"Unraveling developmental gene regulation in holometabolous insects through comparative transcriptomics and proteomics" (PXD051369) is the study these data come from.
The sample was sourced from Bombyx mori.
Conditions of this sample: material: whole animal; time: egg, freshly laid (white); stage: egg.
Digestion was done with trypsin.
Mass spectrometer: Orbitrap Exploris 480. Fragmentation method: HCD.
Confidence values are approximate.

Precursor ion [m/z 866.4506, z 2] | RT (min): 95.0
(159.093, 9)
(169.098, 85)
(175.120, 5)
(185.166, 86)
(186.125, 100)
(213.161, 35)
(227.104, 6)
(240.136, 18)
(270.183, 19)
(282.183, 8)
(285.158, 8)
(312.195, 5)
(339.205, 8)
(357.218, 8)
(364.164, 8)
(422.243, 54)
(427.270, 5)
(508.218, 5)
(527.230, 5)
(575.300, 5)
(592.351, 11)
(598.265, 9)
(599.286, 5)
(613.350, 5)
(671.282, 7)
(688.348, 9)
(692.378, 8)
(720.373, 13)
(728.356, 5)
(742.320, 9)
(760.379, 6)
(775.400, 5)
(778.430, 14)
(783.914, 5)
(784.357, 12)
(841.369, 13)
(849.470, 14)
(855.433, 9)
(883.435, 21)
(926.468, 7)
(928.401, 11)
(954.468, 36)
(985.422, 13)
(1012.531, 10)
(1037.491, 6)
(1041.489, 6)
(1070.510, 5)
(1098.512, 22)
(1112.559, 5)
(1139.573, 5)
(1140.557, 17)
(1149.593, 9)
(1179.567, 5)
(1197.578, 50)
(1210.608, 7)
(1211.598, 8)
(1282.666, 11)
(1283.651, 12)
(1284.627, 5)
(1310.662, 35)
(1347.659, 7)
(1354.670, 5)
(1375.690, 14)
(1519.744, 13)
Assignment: VIGSPEHYAWGIK(+57.02)AF, 75%
Labelled peaks:
y3: 422.243
y5: 592.351
y6: 778.430
y7: 849.470
y8: 1012.531
y9: 1149.593
y9++: 575.300
y11: 1375.690
y11++: 688.348
y13: 1519.744
y13++: 760.379
b2: 213.161
b3: 270.183
b4: 357.218
b7: 720.373
b8: 883.435
b9: 954.468
b10: 1140.557
b11: 1197.578
b12: 1310.662
b14++: 783.914
b4-H2O: 339.205
b11-H2O: 1179.567
b14-NH3++: 775.400
a2: 185.166
a7: 692.378
a10: 1112.559
a12: 1282.666
int. PE: 227.104
int. PEH: 364.164
int. GIK(+57.02)A: 427.270
int. PEHY: 527.230
int. PEHYA: 598.265
imm(W): 159.093